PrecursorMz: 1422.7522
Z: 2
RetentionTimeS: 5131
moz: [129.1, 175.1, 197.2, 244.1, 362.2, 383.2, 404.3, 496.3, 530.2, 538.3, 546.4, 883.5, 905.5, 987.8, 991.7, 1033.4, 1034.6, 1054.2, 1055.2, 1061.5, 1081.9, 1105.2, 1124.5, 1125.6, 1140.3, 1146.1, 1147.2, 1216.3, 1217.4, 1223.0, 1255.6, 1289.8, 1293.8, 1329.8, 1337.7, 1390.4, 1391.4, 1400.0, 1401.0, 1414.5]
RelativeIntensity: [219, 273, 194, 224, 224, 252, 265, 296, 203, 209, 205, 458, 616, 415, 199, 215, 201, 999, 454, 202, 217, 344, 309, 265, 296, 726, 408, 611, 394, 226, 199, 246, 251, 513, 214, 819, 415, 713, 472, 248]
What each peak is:
- y3 +SQK, 362.2
- y5 +AL, 546.4
- y8 +PYV, 905.5
- y9 +K, 1033.4
- y11 +EM, 1293.8
- y18++, 1061.5
- y23++, 1329.8
- b4, 383.2
- b5 +I, 496.3
- y1-H2O, 129.1
- a13, 1337.7
Peptide call: VSPVIIDNTNLQAWEMKPYVALSQK (highly likely)
Mods: none; Monoisotopic mass: 2843.4892 Da; Observed mass: 2843.490 Da; Residues the ladder does not order: V1-S2, P3-V4, I6-D7, N8-W14, E15-M16, P18-V20, A21-L22, S23-K25

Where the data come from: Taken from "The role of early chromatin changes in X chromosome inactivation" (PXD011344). The sample was prepared from Mus musculus. Experimental condition: strain: TX1072 female embryonic stem cell line or derived clone; material: embryonic stem cell nuclear extract; extract: anti-FLAG immunoprecipitation, on-bead digest. enzyme=trypsin. Peptides were fragmented with HCD and the spectra were recorded on Orbitrap Fusion. Fragments were measured at unit resolution, so match them within 0.5 m/z.